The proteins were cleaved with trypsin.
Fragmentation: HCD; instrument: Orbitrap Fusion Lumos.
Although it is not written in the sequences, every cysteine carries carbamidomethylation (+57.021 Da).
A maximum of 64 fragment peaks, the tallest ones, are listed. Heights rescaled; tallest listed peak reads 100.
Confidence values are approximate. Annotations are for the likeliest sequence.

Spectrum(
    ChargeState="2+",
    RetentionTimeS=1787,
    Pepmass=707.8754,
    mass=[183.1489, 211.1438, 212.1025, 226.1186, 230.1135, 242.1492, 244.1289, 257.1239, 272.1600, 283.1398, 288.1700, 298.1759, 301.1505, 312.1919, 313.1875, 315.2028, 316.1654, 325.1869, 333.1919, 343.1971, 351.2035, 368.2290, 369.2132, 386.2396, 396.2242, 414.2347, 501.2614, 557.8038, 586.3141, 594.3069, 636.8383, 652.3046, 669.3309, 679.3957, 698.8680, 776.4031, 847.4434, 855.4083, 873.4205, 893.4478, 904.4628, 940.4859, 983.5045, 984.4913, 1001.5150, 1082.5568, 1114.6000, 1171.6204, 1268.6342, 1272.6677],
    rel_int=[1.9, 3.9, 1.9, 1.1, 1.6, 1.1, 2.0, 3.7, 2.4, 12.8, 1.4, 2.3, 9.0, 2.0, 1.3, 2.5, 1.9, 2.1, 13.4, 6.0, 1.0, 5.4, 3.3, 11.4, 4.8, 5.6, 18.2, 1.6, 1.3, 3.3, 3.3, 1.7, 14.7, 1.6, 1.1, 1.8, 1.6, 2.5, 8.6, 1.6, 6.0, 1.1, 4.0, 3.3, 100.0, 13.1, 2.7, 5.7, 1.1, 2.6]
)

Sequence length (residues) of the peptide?
14 residues in total.

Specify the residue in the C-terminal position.
Lysine, K.

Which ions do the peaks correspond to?
1001.5150 -> y9 | 501.2614 -> y9²⁺ | 333.1919 -> y2 | 1082.5568 -> b12 | 283.1398 -> b4-H2O | 386.2396 -> a5 | 301.1505 -> b4 | 904.4628 -> y8 | 343.1971 -> int(ATGL) | 1171.6204 -> y11 | 414.2347 -> b5 | 396.2242 -> b5-H2O | 983.5045 -> y9-H2O | 211.1438 -> int(LP) | 984.4913 -> y9-NH3 | 369.2132 -> int(TGLP) | 636.8383 -> y12²⁺ | 1114.6000 -> y10 | 1272.6677 -> y12 | 272.1600 -> int(TGL) | 325.1869 -> int(GLPG) | 244.1289 -> b3 | 183.1489 -> int(LP-CO) | 212.1025 -> int(ATG-H2O) | 316.1654 -> y2-NH3 | 776.4031 -> y6 | 847.4434 -> y7 | 230.1135 -> int(ATG) | 557.8038 -> y10²⁺ | 586.3141 -> y11²⁺ | 1268.6342 -> b13 | 698.8680 -> parent-H2O²⁺ | 226.1186 -> b3-H2O

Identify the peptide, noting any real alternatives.
AATGLPGAARTDWK (0.99)

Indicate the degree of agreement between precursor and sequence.
The mass error is -0.2 ppm, as the calculated m/z is 707.8755.